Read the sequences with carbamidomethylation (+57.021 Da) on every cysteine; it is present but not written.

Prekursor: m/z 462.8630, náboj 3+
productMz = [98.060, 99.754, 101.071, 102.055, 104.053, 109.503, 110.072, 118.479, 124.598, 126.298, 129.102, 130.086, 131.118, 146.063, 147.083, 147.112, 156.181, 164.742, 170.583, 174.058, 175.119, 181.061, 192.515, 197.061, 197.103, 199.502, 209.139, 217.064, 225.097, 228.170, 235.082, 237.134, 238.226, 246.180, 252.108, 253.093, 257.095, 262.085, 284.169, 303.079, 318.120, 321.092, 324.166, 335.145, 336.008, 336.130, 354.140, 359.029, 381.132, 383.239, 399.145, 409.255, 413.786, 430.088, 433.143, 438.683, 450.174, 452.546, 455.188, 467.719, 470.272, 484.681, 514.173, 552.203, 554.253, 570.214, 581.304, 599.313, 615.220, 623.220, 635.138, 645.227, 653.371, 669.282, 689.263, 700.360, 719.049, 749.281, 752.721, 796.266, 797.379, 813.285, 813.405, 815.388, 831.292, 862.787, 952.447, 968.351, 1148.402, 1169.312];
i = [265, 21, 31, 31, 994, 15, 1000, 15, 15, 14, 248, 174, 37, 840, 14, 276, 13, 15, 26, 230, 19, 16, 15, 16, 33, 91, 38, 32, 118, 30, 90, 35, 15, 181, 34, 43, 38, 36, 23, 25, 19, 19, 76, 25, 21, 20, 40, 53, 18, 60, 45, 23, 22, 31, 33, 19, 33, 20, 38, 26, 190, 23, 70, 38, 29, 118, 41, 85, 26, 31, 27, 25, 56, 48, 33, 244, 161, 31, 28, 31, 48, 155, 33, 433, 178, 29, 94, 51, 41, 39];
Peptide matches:
1. [+42.0106]-MM[+15.9949]NHDTESHVK (90%)
2. [+42.0106]-M[+15.9949]MNHDTESHVK (5%)
Elemental formula: C55H87N17O21S2
Calculated mass: 1385.5704 Da
Mass error: -2.3 ppm
Explained intensity: 72%
Neutral mass: 1385.567 Da
Order not shown by the fragments: none
Marked peaks (best match):
- 102.055: imm. E
- 104.053: imm. M
- 110.072: imm. H
- 129.102: y1-18
- 130.086: y1-17
- 146.063: a1
- 147.112: y1
- 174.058: b1
- 197.103: internal-SH-28
- 209.139: internal-HV-28
- 225.097: internal-SH
- 228.170: y2-18
- 237.134: internal-HV
- 246.180: y2
- 252.108: internal-NH
- 253.093: internal-HD
- 257.095: b2-64
- 262.085: internal-M[+15.9949]N
- 303.079: b2-18
- 321.092: b2
- 324.166: internal-SHV
- 336.130: internal-HDT-18
- 354.140: internal-HDT
- 383.239: y3
- 399.145: internal-M[+15.9949]NH
- 455.188: internal-TESH
- 467.719: y8-18^2+
- 470.272: y4
- 514.173: internal-M[+15.9949]NHD
- 581.304: y5-18
- 599.313: y5
- 623.220: b5-64
- 700.360: y6
- 797.379: y7-18
- 815.388: y7
- 952.447: y8

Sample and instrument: Sampled organism(s): Schistosoma mansoni. Cleavage enzyme: trypsin. The instrument was Q Exactive HF.